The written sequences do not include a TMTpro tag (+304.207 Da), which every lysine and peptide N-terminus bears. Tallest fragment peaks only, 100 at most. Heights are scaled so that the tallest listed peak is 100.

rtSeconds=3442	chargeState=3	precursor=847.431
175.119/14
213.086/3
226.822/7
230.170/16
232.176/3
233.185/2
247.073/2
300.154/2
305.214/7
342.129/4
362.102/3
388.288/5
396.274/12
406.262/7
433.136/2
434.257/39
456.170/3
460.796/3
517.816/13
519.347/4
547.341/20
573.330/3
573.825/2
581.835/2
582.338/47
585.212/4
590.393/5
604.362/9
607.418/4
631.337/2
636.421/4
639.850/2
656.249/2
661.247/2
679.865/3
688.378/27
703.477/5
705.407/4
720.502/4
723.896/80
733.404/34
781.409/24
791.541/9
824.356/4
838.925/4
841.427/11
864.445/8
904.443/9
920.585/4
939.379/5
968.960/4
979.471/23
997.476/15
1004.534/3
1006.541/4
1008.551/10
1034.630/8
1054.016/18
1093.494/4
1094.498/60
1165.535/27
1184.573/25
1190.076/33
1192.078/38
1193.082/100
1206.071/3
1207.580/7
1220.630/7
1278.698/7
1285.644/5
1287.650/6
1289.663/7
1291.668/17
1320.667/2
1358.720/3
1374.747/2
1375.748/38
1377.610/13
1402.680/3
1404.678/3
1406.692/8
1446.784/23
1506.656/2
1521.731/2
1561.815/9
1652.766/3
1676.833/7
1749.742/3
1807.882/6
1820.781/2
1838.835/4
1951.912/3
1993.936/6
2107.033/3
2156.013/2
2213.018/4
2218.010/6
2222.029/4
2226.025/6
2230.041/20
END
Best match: ELGEMDDAPDENEALKR
Confidence: 0.99
PTMs: only the fixed ones | Elemental formula: C94[13C]14H176N24[15N]4O39S | Calculated mass: 2539.2721 Da | Intensity explained: 65% | Bonds covered: 16 of 16 | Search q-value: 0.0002 | Stretches of unproven order: none
What each peak is:
y10^2: 723.896
b7: 1094.498
y7^2: 582.338
b1: 434.257
y9: 1375.748
b4: 733.404
y9^2: 688.378
b8: 1165.535
y11^2: 781.409
b6: 979.471
y10: 1446.784
b2: 547.341
y16^2: 1054.016
y15^2: 997.476
y1: 175.119
y6^2: 517.816
b10: 1377.610
y4^2: 396.274
prec-18^3: 841.427
y4: 791.541
b3: 604.362
y11: 1561.815
y13^2: 904.443
b5: 864.445
y6: 1034.630
y12: 1676.833
tag ion: 305.214
y8: 1278.698
a1: 406.262
y15: 1993.936
y13: 1807.882
y2-17: 590.393
y3-17: 703.477
y12^2: 838.925
a4: 705.407
y5: 920.585
int(PDENE): 585.212
a2: 519.347
y2: 607.418
y3: 720.502
int(PDE): 342.129
y14^2: 968.960
int(PD): 213.086
y7-18^2: 573.330
int(MDD): 362.102
y5^2: 460.796
y9-17: 1358.720
b13: 1749.742
y9-17^2: 679.865
int(PDEN): 456.170
y16: 2107.033
int(PDENEA): 656.249
b11: 1506.656
int(MD): 247.073
b14: 1820.781
int(GEMD): 433.136
y7-17^2: 573.825
y8-17^2: 631.337
int(LGE): 300.154
y8^2: 639.850

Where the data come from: Cleaved with trypsin. Measurements were performed with Orbitrap Fusion Lumos as the instrument.